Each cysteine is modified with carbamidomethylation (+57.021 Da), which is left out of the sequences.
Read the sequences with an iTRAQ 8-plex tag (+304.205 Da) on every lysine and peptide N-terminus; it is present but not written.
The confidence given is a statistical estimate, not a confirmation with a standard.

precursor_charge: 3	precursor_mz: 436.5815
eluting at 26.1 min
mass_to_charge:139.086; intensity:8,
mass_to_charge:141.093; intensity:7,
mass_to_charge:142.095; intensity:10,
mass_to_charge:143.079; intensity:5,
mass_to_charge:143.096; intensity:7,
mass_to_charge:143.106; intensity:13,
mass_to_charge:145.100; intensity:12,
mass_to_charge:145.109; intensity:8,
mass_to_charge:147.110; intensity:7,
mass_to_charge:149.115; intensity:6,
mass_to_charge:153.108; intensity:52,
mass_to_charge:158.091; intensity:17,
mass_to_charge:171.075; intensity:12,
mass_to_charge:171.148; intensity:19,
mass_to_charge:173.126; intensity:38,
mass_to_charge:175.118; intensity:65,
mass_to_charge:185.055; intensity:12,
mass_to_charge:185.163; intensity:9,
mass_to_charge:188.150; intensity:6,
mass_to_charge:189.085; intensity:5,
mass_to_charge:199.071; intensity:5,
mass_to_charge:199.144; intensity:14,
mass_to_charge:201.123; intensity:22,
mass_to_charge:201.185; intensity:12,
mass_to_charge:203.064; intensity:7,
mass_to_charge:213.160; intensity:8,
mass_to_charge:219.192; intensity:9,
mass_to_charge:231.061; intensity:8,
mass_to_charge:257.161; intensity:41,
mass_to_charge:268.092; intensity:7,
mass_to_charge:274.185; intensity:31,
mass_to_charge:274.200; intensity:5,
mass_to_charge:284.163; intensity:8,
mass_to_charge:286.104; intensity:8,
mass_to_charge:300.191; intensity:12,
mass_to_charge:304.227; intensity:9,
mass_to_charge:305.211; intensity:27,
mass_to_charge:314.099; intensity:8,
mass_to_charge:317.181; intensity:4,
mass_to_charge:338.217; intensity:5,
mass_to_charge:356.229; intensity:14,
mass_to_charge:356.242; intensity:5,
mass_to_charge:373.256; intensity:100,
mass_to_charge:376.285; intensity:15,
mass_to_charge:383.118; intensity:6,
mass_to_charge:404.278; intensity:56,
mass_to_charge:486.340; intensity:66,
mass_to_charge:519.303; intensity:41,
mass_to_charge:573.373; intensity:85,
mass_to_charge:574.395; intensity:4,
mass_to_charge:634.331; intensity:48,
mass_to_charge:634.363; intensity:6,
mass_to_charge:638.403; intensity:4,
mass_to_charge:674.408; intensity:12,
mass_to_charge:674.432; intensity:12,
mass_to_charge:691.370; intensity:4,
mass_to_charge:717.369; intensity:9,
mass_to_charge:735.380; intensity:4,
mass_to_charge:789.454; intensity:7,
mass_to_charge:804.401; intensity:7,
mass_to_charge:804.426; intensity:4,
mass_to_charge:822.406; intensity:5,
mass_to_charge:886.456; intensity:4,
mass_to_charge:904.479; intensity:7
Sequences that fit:
- VDDTSIVVR, probability 99%
Mods: only the fixed ones
Formula: C49[13C]7H98N15[15N]O19
Calculated monoisotopic mass: 1306.7399 Da
Intensity explained: 75%
Backbone bonds with an ion: 8 of 8
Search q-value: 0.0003
Taxon: Felis catus
Observed mass: 1306.723 Da
Stretches of unproven order: none
Peaks accounted for:
y1-NH3: 158.091
int. TS-H2O: 171.075
int. VV-CO: 171.148
int. SI-CO: 173.126
y1: 175.118
int. IV-CO: 185.163
int. TS: 189.085
int. VV: 199.144
int. SI: 201.123
int. DD-CO: 203.064
int. IV: 213.160
int. DD: 231.061
y2-NH3: 257.161
y2: 274.185
int. SIV: 300.191
tag ion: 305.211
y3-NH3: 356.229
y3: 373.256
a1: 376.285
b1: 404.278
y4: 486.340
b2: 519.303
y5: 573.373
b3: 634.331
y6: 674.408
b4-H2O: 717.369
b4: 735.380
y7: 789.454
b5-H2O: 804.401
b5: 822.406
y8-H2O: 886.456
y8: 904.479

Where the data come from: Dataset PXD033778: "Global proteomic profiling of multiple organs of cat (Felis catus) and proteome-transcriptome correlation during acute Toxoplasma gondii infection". The analysed material came from Felis catus. Sample details: time: 7 days post-infection. Peptides were produced with trypsin as the protease. Instrument | TripleTOF 5600.